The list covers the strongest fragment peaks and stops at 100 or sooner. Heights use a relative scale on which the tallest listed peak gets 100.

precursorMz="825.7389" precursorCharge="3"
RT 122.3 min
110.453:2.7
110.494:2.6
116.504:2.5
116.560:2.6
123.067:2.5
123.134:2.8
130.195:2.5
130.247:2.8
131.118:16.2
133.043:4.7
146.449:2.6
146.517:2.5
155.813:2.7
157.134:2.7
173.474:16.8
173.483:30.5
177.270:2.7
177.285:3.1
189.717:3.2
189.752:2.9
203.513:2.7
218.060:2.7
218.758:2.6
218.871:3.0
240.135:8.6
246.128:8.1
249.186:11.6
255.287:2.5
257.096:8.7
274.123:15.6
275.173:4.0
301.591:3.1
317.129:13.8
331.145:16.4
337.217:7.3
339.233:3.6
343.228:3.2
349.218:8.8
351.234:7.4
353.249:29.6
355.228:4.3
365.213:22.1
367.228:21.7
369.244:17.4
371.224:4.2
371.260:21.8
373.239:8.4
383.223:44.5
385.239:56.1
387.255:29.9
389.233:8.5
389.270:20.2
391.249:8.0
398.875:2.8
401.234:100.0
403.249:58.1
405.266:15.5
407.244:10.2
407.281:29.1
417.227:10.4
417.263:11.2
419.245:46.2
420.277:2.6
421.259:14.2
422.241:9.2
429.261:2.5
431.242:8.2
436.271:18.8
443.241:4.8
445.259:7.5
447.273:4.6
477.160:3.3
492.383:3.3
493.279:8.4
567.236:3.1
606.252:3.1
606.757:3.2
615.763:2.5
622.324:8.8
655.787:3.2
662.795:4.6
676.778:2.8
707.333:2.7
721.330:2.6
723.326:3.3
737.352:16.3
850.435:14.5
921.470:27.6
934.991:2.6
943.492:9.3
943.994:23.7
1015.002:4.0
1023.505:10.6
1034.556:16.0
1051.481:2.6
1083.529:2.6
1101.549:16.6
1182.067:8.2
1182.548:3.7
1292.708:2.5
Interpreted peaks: 133.043 = C(cam) immonium, 246.128 = a_2, 274.123 = b_2, 275.173 = y_3, 331.145 = b_3, 422.241 = y_4, 493.279 = y_5, 622.324 = y_6, 662.795 = b_13-H2O²⁺, 721.330 = b_14²⁺, 737.352 = y_7, 850.435 = y_8, 921.470 = y_9, 943.492 = y_19²⁺, 1015.002 = y_20-NH3²⁺, 1023.505 = y_20²⁺, 1034.556 = y_10, 1101.549 = y_22²⁺
Ranking:
- IC[+57.0215]GVC[+57.0215]PTAHSTASVLALDEAFGAK (prob. 0.99)
Chemical formula: C106H171N29O35S2; Monoisotopic mass: 2474.1934 Da; Precursor mass error: +0.6 ppm; Explained intensity: 18%; Backbone bonds with an ion: 12 of 23; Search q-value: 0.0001; Stretches of unproven order: I1-C2, P6-V14, G22-K24

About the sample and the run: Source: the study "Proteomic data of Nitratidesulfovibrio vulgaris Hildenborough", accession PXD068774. The sample under study is from Nitratidesulfovibrio vulgaris str. Hildenborough. Conditions of this sample: strain: Hildenborough DSM 644; material: whole cell pellet; treatment: no sulfamethoxazole; dose: 0 µM; medium: hydrogen, acetate, sulfate; time: day 31, late stationary phase; extract: tryptic digest of crude extract. Cleavage enzyme: trypsin. Measured on Orbitrap Fusion (HCD).